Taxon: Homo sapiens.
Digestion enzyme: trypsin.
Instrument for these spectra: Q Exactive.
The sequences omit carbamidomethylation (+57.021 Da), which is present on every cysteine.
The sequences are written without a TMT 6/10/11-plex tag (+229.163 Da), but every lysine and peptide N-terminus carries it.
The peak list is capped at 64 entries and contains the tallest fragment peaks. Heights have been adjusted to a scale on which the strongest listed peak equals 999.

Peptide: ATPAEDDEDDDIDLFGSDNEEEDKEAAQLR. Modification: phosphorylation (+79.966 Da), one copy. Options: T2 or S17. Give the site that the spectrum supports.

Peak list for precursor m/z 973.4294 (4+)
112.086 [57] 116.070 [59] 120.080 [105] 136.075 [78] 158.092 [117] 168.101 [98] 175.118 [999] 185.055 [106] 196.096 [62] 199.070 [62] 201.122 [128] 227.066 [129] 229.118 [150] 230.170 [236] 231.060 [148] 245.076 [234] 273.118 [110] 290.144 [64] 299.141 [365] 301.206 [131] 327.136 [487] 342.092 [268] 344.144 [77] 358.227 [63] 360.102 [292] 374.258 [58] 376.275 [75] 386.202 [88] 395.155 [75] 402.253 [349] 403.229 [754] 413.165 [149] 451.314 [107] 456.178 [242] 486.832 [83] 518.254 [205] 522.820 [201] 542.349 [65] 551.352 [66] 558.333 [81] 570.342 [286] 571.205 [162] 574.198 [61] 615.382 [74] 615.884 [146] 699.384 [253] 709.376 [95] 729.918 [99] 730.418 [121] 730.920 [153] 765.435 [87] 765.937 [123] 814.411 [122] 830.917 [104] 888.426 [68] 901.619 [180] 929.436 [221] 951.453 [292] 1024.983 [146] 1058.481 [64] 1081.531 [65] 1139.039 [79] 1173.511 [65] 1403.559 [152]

Assigned site S17: ATPAEDDEDDDIDLFGS(ph)DNEEEDKEAAQLR. Checked against b2 at 402.253, b4 at 570.342 and b5 at 699.384: S17 fits, no fit for T2.

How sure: 99%
Annotated peaks: 112.086 = imm. R-NH3, 120.080 = imm. F, 158.092 = y1-NH3, 175.118 = y1, 230.170 = tag ion, 301.206 = b1, 342.092 = internal-EDD-H2O, 344.144 = internal-DDI, 360.102 = internal-EDD, 374.258 = a2, 402.253 = b2, 413.165 = internal-PAED, 522.820 = y7²⁺, 542.349 = a4, 558.333 = y5, 570.342 = b4, 699.384 = b5, 709.376 = y10²⁺, 814.411 = b6, 830.917 = y12²⁺, 888.426 = y13²⁺, 929.436 = b7, 951.453 = y15-H3PO4²⁺, 1024.983 = y16-H3PO4²⁺, 1058.481 = b8, 1081.531 = y17-H3PO4²⁺, 1139.039 = y18-H3PO4²⁺, 1173.511 = b9, 1403.559 = b11